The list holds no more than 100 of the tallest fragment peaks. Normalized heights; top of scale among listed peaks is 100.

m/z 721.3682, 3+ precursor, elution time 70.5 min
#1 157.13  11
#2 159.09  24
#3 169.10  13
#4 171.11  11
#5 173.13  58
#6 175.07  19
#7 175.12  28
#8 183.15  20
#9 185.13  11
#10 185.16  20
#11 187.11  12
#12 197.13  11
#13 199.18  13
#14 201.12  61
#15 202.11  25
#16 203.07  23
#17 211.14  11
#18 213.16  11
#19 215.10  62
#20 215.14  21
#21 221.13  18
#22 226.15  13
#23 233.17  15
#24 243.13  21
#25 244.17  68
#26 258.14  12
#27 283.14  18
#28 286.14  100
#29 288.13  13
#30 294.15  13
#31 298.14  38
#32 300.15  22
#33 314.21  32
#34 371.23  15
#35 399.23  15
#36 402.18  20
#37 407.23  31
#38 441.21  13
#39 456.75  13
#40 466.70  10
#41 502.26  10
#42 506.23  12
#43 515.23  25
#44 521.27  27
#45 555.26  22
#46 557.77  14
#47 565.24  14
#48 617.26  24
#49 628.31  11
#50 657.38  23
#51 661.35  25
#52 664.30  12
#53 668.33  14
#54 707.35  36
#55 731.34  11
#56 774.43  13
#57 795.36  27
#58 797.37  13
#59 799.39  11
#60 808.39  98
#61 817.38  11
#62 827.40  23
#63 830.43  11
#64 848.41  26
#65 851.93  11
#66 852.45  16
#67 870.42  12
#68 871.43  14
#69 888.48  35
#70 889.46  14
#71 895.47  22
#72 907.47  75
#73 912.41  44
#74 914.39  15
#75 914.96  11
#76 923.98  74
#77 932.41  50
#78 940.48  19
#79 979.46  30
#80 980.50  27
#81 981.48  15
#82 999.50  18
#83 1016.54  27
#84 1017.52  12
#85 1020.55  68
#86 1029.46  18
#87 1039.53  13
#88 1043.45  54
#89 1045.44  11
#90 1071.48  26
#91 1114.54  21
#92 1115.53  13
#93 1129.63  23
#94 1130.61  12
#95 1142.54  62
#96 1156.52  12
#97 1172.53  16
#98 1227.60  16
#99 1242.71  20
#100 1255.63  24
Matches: {"N(deam)SLGSSNRDPILVTWNYPK": "firm"}
Modified residues: deamidation on N1 | Formula: C96H148N26O31 | Calculated monoisotopic mass: 2161.0804 Da | Matched intensity: 41% | Bonds covered: 14 of 18 | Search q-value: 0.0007 | Protein's organism: Ectocarpus siliculosus | Stretches of unproven order: N1-S2, S6-R8, P18-K19
What each peak is:
159.09: immonium W
175.07: a2
203.07: b2
226.15: y2-H2O
244.17: y2
258.14: int. SLG
298.14: b3-H2O
314.21: int. LVT
402.18: int. TWN
407.23: y3
466.70: b9²⁺
502.26: y8-NH3²⁺
506.23: b10-H2O²⁺
515.23: b10²⁺
521.27: y4
565.24: int. TWNY
628.31: b12²⁺
707.35: y5
808.39: y6
817.38: b8
851.93: y14²⁺
889.46: y7-H2O
895.47: y15²⁺
907.47: y7
914.39: b9-H2O
914.96: y16-H2O²⁺
923.98: y16²⁺
932.41: b9
999.50: b18-H2O²⁺
1020.55: y8
1029.46: b10
1142.54: b11
1255.63: b12

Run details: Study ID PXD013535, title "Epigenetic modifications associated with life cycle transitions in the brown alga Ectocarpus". The sample was prepared from Ectocarpus siliculosus. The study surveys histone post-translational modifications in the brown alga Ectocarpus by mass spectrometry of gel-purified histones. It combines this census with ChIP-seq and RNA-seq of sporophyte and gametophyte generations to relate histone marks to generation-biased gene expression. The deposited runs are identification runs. Sample conditions: strain: Ec32; material: histones from isolated nuclei; extract: acid-extracted histones, SDS-PAGE gel band, protease digest. The protein sample was treated with trypsin for digestion. The fragmentation method was HCD, and the measurements were made on Q Exactive HF-X.